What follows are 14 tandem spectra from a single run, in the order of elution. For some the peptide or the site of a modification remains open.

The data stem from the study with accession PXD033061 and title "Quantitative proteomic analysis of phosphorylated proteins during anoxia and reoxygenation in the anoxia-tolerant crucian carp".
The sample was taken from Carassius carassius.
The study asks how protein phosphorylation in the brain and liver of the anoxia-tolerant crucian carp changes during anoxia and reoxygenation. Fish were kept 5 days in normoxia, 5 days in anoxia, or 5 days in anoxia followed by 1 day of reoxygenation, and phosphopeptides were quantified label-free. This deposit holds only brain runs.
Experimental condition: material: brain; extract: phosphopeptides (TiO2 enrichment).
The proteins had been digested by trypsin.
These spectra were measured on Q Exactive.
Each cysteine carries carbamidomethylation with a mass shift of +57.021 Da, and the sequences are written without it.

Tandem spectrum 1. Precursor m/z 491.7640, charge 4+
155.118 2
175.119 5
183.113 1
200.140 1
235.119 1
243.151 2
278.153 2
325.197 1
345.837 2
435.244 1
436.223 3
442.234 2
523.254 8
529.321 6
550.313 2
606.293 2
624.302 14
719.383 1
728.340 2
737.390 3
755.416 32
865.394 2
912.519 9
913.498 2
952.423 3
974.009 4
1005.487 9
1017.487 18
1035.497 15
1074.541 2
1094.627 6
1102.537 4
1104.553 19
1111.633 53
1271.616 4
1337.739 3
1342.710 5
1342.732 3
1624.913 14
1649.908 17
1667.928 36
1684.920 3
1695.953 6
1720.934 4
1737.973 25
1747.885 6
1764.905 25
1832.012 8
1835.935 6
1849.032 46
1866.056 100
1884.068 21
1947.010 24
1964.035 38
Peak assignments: 1964.035 (parent), 755.416 (y(6)), 1764.905 (y(15)), 1737.973 (y(16)-H3PO4), 1835.935 (y(16)), 529.321 (y(4)), 1747.885 (y(15)-NH3), 175.119 (y(1)), 1342.732 (y(12)-H3PO4), 1337.739 (b(13)-H3PO4), 183.113 (b(2)-NH3), 200.140 (b(2)), 325.197 (PAR internal)
Interpretation: KAPARPPRPGT(+79.97)PETPRR (0.90)
Mods: phosphorylation on T11; Elemental formula: C81H139N30O25P; Intensity explained: 24%; From protein: WD repeat-containing protein 7 isoform X1 (wdr7, A0A6P6J2X8); Observed mass: 1963.027 Da

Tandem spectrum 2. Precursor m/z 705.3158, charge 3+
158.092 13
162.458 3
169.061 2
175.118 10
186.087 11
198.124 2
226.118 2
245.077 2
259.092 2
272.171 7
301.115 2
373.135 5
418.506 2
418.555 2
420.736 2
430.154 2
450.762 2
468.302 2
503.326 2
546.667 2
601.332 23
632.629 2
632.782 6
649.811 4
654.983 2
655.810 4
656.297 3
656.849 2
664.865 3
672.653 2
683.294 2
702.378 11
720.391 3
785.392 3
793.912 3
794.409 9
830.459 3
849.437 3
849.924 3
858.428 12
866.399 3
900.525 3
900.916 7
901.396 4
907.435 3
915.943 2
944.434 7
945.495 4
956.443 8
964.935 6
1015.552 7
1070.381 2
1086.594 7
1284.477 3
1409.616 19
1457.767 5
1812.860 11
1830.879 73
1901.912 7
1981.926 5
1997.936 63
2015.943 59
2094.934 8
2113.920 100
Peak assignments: 2113.920 (parent), 601.332 (y(5)), 158.092 (y(1)-NH3), 702.378 (y(6)), 175.118 (y(1)), 944.434 (y(18)-H3PO4(2+)), 900.916 (y(17)-H3PO4(2+)), 945.495 (y(8)), 866.399 (y(16)(2+)), 1284.477 (b(12)), 830.459 (y(7)), 1070.381 (b(10)), 672.653 (parent-H3PO4(3+)), 198.124 (b(2)-H2O)
Interpretation: KSS(+79.97)ADEGGEEVDKTPTLDR (0.80) / KS(+79.97)SADEGGEEVDKTPTLDR (0.15)
Observed mass: 2112.926 Da

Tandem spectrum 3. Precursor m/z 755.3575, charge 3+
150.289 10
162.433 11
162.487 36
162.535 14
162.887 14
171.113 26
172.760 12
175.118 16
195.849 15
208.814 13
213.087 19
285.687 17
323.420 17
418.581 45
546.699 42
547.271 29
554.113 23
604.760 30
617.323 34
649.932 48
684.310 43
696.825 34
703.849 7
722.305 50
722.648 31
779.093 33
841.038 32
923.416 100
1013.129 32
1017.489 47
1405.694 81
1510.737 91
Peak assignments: none
Interpretation: no peptide assigned
Observed mass: 2263.051 Da

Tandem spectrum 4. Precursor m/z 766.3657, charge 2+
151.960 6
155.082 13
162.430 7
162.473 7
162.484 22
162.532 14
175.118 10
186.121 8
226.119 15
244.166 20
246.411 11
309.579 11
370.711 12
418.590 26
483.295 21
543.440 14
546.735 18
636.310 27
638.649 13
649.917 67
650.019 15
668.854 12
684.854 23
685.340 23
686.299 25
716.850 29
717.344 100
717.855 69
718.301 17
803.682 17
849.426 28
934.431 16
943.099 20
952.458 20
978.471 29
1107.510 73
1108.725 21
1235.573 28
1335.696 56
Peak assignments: 1107.510 (y(10)), 978.471 (y(9)), 1235.573 (y(11)), 849.426 (y(8)), 636.310 (y(6)), 226.119 (b(3)), 155.082 (b(2)), 175.118 (y(1))
Interpretation: GPAAQEENVSGSVMR (0.95)
Mods: none; Elemental formula: C61H102N20O24S; Intensity explained: 23%; From protein: Microtubule-associated protein 6 homolog isoform X1 (map6a, A0A6P6Q847); Observed mass: 1530.717 Da

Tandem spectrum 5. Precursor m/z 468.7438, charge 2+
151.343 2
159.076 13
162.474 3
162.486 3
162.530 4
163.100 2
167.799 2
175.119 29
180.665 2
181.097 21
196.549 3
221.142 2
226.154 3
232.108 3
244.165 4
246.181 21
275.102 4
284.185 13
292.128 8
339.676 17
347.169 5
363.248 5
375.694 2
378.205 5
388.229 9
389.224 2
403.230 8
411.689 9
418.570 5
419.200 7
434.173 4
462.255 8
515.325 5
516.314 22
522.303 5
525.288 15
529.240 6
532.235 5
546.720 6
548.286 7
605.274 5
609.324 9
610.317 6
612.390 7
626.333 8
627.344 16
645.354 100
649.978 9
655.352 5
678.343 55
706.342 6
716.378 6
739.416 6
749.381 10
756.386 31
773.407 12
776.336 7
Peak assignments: 645.354 (y(5)), 756.386 (y(6)-NH3), 175.119 (y(1)), 516.314 (y(4)), 627.344 (y(5)-H2O), 773.407 (y(6)), 403.230 (y(3)), 292.128 (b(2)), 378.205 (y(6)-H2O(2+)), 275.102 (b(2)-NH3)
Interpretation: YQEILDR (0.95)
Mods: none; Elemental formula: C41H65N11O14; Intensity explained: 39%; Observed mass: 935.473 Da

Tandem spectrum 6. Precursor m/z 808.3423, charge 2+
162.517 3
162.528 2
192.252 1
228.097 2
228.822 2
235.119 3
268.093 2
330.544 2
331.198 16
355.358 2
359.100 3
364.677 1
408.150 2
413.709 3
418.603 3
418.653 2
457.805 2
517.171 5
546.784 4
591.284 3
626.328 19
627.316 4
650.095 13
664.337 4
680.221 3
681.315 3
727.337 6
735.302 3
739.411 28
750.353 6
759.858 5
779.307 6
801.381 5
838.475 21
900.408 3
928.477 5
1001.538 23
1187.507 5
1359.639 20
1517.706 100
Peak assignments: none
Interpretation: none found
Observed mass: 1614.670 Da

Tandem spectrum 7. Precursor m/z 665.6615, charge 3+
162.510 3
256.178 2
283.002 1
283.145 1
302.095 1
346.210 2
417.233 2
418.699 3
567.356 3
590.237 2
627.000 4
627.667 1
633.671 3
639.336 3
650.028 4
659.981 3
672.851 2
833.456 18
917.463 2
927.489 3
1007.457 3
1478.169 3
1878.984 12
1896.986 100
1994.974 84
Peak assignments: none
Interpretation: not identified
Observed mass: 1993.963 Da

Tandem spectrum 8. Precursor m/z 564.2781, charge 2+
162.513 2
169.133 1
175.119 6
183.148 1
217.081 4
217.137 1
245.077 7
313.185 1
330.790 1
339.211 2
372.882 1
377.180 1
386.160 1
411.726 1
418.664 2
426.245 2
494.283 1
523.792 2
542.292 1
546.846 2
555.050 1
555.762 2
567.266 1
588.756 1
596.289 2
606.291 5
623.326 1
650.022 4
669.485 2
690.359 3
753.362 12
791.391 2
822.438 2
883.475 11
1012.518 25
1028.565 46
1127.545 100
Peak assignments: 1127.545 (parent), 1012.518 (y(7)), 753.362 (y(5)-NH3), 883.475 (y(6)), 245.077 (b(2)), 175.119 (y(1)), 217.081 (a(2)), 555.762 (parent-NH3(2+)), 623.326 (y(4)), 494.283 (y(3))
Interpretation: DELFEYRR (0.85) / another sequence or form (0.15)
Mods: none; Elemental formula: C50H74N14O16; Intensity explained: 64%; From protein: Low molecular weight neuronal intermediate filament (neff1, A0A6P6MXY0); Observed mass: 1126.542 Da

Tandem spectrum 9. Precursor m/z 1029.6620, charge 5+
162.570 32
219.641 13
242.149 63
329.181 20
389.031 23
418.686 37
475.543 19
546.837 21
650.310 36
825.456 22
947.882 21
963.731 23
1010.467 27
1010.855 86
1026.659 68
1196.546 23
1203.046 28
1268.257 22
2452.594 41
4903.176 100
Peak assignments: none
Interpretation: unknown
Observed mass: 5143.274 Da

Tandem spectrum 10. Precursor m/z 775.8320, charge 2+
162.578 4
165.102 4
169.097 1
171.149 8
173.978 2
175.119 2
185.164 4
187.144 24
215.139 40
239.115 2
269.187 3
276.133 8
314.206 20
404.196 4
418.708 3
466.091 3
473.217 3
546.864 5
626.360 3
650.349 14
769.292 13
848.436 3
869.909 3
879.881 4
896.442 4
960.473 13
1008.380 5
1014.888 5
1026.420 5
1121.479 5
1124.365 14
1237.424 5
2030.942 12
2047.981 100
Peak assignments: 215.139 (b(2)), 187.144 (a(2)), 314.206 (b(3)), 1124.365 (y(9)), 769.292 (y(6)), 404.196 (y(3)), 473.217 (y(4)-H3PO4)
Interpretation: TLVLSTS(+79.97)PTS(+79.97)PCK (0.40) / TLVLS(+79.97)TSPTS(+79.97)PCK (0.35) / TLVLST(+79.97)SPTS(+79.97)PCK (0.05) / another sequence or form (0.20)
Observed mass: 1549.649 Da

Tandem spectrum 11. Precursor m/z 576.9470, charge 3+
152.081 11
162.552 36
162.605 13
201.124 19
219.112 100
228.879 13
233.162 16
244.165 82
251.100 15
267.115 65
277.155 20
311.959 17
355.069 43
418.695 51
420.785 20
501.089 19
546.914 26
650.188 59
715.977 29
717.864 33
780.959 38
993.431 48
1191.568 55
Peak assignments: none
Interpretation: not identified
Observed mass: 1727.819 Da

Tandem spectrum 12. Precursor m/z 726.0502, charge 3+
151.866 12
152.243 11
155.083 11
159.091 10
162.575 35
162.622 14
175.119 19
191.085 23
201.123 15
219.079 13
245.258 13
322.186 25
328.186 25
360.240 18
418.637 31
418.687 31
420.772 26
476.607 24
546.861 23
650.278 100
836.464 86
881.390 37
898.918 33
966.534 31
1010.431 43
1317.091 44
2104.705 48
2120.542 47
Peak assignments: none
Interpretation: unknown
Observed mass: 2175.129 Da

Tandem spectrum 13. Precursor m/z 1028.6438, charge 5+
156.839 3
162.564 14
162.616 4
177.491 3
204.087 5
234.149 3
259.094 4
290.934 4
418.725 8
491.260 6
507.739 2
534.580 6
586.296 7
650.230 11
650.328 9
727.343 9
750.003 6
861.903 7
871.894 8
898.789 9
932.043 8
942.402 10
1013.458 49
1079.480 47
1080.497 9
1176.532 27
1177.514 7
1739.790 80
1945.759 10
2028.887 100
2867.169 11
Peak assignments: none
Interpretation: no peptide assigned
Observed mass: 5138.183 Da

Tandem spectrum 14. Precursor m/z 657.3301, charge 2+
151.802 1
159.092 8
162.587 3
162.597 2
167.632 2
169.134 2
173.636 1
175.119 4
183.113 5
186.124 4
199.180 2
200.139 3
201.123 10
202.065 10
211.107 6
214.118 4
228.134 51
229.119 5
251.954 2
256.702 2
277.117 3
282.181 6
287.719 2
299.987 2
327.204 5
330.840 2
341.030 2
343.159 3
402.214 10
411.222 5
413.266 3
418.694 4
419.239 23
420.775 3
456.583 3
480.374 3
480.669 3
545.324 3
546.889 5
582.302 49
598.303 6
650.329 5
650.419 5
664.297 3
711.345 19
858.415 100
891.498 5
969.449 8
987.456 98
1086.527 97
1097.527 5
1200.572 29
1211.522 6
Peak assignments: none
Interpretation: none found
Observed mass: 1312.646 Da